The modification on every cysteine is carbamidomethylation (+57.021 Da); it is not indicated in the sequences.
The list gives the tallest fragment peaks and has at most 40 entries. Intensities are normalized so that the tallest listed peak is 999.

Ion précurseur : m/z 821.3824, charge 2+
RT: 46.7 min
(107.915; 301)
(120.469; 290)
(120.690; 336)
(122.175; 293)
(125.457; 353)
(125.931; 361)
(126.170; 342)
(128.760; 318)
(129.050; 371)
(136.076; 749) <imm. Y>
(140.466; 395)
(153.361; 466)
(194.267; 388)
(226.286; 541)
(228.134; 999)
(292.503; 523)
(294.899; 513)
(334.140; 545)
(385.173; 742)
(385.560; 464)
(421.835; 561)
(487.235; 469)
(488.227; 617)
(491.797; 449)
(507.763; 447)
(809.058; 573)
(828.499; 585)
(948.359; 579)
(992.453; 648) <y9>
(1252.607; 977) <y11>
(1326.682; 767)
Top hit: YPEFLDMNATDVAR (tentative)
Observed mass: 1640.750 Da

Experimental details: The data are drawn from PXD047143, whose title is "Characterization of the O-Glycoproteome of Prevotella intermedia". The sample originates from Prevotella intermedia ATCC 25611 = DSM 20706. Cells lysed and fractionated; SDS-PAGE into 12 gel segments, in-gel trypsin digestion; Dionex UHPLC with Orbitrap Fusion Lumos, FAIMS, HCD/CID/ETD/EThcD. Recorded for this sample: strain: ATCC 25611. Digested with trypsin. Instrument of acquisition: Orbitrap Fusion Lumos.